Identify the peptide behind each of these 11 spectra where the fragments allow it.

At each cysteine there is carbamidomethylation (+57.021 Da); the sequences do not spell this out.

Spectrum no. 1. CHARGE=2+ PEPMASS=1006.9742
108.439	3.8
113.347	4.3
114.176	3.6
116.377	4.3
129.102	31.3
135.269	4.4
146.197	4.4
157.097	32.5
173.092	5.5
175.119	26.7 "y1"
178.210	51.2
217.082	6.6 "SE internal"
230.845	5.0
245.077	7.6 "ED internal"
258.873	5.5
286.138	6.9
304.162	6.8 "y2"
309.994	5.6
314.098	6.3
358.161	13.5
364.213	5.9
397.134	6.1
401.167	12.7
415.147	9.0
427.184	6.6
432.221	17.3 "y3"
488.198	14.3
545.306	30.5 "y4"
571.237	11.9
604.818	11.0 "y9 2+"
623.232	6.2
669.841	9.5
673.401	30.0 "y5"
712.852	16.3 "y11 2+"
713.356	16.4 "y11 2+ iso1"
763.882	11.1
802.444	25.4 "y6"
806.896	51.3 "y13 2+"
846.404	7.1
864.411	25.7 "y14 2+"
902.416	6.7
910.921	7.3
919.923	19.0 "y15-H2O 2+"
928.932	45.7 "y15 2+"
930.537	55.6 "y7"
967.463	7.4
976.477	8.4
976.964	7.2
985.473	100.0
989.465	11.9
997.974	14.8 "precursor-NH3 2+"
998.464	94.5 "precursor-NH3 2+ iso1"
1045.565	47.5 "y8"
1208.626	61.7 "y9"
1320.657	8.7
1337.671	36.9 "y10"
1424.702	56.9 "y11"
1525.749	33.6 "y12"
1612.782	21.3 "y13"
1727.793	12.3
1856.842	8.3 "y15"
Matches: {"(ac)-IEDSTSEYDKEKLQER isolated at M+1": "confident"}
PTMs: acetylation on the N-terminus

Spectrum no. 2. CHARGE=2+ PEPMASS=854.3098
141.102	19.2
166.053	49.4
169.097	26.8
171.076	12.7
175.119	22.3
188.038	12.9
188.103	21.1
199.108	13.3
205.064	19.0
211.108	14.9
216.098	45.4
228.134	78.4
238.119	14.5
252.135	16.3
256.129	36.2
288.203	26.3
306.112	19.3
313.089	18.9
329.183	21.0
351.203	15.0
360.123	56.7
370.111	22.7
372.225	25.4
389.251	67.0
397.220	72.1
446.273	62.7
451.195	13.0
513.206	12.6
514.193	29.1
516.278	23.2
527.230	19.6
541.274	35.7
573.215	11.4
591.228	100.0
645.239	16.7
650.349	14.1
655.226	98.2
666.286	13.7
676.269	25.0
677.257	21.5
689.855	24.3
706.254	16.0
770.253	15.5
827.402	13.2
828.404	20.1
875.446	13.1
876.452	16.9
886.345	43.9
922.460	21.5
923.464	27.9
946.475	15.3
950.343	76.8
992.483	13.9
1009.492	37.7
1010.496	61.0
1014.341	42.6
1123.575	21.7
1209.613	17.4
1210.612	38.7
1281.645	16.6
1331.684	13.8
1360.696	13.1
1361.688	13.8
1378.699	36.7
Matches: unknown

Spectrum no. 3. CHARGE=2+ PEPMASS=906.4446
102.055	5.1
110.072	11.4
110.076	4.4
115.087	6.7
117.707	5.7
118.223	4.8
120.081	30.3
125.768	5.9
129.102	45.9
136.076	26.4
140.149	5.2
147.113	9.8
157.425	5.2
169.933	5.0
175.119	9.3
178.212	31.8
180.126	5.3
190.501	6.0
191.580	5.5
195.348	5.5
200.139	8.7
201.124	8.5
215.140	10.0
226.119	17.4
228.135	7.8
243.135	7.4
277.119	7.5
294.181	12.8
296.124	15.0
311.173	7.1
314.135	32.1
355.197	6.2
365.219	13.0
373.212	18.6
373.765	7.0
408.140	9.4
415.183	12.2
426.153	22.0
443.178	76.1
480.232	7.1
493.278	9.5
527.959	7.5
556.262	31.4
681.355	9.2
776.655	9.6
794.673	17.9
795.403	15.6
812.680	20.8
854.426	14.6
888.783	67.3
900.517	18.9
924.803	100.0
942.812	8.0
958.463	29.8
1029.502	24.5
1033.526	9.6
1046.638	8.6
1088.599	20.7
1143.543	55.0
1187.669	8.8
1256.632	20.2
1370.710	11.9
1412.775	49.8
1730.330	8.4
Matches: no reliable match

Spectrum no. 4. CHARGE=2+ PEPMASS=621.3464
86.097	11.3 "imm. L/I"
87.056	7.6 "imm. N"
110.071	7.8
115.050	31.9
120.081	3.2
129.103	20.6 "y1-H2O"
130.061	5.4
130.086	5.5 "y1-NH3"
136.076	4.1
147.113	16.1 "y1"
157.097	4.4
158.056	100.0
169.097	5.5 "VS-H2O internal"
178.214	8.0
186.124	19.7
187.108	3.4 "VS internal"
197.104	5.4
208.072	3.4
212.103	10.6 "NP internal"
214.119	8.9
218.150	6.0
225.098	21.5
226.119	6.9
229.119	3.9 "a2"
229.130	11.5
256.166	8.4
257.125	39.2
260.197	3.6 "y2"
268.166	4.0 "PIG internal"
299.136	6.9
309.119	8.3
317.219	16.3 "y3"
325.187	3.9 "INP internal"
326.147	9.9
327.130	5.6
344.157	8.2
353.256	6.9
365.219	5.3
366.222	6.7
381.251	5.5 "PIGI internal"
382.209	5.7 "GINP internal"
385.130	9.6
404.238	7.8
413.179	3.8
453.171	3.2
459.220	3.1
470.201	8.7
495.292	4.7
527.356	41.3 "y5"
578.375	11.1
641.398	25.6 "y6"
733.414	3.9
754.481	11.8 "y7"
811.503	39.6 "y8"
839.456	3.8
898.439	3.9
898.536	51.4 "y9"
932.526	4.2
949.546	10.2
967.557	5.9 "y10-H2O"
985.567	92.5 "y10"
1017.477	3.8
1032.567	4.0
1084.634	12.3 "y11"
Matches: {"(ac)-N(deam)VSSGINPIGIK": "fairly confident", "(ac)-NVSSGINPIGIK isolated at M+1": "doubtful"}
PTMs: acetylation on the N-terminus and deamidation on N1

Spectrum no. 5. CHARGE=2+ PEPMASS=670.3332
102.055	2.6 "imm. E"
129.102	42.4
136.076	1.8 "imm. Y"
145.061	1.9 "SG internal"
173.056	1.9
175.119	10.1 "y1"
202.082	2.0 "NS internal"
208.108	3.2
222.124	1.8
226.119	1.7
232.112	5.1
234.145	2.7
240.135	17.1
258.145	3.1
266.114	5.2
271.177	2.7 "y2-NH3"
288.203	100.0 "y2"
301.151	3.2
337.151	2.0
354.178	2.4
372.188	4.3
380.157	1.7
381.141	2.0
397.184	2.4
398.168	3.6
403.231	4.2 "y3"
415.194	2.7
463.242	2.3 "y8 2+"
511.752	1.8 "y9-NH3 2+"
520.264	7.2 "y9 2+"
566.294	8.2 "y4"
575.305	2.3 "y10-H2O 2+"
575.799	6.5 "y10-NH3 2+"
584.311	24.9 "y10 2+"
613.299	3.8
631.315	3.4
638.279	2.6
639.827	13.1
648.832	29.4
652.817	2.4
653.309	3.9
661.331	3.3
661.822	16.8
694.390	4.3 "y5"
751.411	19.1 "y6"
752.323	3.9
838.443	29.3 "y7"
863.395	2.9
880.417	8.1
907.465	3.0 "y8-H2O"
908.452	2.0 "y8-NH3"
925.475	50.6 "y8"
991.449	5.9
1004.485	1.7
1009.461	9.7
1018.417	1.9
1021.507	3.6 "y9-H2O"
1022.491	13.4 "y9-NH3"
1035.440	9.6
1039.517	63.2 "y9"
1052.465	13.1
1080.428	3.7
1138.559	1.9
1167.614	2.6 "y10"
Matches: {"(ac)-EKNSSGKYDLR isolated at M+1": "fairly confident"}
PTMs: acetylation on the N-terminus

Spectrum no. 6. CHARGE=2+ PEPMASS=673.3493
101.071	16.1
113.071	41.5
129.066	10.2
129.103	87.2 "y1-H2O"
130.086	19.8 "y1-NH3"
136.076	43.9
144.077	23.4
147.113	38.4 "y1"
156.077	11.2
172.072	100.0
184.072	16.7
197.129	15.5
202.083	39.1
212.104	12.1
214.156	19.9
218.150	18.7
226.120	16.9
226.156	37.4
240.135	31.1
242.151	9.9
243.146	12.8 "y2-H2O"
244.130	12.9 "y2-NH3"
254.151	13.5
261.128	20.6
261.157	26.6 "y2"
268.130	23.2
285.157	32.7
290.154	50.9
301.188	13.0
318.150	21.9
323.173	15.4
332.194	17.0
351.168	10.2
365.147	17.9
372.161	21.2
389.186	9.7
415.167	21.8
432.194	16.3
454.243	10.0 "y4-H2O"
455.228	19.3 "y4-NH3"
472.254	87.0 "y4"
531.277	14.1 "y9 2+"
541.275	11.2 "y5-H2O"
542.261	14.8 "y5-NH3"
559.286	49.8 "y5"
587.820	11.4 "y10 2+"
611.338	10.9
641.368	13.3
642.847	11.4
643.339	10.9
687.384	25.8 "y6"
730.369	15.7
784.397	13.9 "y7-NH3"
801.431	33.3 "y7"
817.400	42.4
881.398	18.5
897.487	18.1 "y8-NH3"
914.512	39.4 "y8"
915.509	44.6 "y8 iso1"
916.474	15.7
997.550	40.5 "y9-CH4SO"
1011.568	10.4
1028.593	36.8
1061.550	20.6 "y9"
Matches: {"(ac)-Q(deam)IM(ox)LNKSPNNK": "leaning", "(ac)-QIM(ox)LNKSPNNK isolated at M+1": "doubtful"}

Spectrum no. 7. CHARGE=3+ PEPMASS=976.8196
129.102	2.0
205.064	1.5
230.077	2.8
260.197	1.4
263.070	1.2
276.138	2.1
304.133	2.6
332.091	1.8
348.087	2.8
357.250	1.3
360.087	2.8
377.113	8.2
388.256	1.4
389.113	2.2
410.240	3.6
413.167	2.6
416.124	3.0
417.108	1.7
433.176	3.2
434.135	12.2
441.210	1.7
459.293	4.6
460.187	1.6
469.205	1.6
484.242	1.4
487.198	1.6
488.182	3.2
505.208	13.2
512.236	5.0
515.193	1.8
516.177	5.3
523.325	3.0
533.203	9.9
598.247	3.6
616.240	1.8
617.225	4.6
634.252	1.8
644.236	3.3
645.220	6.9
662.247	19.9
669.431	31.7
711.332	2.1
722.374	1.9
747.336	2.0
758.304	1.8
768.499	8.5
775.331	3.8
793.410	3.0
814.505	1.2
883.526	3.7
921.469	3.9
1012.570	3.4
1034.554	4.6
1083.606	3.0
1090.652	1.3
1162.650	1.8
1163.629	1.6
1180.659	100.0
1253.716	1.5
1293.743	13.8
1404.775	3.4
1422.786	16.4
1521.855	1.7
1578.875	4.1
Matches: no confident match

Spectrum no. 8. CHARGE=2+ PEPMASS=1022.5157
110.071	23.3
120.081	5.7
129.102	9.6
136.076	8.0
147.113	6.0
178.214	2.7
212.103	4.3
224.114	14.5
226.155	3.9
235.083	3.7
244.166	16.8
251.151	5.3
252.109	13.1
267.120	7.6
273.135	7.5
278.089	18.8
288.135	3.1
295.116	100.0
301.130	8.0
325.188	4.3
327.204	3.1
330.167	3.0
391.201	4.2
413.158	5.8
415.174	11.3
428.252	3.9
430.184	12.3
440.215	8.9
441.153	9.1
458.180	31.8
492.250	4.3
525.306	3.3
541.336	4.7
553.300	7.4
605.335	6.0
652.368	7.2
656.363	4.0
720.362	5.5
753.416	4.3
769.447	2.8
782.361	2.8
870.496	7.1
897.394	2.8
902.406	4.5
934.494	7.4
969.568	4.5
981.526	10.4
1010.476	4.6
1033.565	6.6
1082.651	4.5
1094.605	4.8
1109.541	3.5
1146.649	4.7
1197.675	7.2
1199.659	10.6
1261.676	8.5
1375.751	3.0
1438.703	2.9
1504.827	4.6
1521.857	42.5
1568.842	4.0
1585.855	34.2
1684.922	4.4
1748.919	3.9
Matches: none found

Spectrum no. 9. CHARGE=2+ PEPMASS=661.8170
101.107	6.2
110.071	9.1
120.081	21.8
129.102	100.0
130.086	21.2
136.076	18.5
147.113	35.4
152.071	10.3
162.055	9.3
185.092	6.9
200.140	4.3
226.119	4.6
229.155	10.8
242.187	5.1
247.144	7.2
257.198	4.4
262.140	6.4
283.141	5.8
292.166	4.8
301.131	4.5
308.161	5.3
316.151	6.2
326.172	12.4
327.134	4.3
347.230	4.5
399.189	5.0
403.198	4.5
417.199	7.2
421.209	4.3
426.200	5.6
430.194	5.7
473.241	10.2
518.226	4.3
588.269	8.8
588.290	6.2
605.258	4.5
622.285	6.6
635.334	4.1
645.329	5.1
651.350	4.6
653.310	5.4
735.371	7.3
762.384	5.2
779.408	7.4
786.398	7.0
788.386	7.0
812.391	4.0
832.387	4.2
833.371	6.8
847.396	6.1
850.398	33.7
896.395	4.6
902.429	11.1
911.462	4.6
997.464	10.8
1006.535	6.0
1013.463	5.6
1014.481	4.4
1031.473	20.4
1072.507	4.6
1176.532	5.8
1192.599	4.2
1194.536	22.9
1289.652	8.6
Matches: no reliable match

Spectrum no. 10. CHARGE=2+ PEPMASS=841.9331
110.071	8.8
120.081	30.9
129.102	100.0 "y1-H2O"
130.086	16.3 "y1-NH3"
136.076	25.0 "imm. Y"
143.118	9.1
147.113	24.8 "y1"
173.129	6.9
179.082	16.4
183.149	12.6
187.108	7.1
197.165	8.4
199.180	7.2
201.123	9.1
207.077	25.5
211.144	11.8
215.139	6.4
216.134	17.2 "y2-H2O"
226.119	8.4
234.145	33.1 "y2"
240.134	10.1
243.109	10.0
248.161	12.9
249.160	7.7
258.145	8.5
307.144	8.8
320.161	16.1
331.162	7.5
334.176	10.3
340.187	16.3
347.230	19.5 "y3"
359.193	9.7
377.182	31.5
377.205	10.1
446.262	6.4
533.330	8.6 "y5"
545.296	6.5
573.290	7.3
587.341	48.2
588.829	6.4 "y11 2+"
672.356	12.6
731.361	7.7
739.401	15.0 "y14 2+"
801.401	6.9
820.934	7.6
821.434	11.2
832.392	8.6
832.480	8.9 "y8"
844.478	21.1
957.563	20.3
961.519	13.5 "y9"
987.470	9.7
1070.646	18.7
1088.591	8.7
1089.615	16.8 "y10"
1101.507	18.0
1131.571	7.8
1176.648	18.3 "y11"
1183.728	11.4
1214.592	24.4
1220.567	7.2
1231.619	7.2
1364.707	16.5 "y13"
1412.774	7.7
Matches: {"(ac)-YLGMSKEDALSVLSK": "confident"}
PTMs: acetylation on the N-terminus

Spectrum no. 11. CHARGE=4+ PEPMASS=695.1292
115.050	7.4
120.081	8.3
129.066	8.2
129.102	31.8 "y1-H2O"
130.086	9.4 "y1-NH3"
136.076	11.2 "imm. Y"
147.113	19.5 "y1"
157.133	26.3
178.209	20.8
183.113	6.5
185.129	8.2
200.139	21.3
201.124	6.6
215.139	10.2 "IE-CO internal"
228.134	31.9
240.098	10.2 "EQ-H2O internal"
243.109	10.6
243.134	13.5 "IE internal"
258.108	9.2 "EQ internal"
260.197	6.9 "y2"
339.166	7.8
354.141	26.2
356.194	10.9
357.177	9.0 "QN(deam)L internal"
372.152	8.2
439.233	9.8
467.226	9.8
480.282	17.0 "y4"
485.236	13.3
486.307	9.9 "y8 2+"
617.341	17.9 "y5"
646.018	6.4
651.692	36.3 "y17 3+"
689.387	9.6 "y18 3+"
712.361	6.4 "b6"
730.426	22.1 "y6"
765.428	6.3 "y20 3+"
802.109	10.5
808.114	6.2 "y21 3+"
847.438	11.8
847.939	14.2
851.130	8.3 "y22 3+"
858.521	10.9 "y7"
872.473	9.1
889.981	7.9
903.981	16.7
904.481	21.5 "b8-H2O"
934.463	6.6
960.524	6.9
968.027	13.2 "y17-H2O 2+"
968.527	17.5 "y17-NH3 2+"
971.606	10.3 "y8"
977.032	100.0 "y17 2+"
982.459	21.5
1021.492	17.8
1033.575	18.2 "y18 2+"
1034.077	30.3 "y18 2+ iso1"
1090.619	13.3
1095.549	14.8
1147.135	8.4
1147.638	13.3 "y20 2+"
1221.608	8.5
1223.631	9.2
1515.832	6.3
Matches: {"(ac)-AIEQN(deam)LIPNRAPTTEDLKLHGYLK": "tentative", "(ac)-AIEQ(deam)NLIPNRAPTTEDLKLHGYLK": "doubtful", "(ac)-AIEQNLIPNRAPTTEDLKLHGYLK isolated at M+1": "doubtful"}

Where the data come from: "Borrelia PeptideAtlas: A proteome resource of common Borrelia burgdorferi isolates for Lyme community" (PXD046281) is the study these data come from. Sample organism: Borreliella burgdorferi. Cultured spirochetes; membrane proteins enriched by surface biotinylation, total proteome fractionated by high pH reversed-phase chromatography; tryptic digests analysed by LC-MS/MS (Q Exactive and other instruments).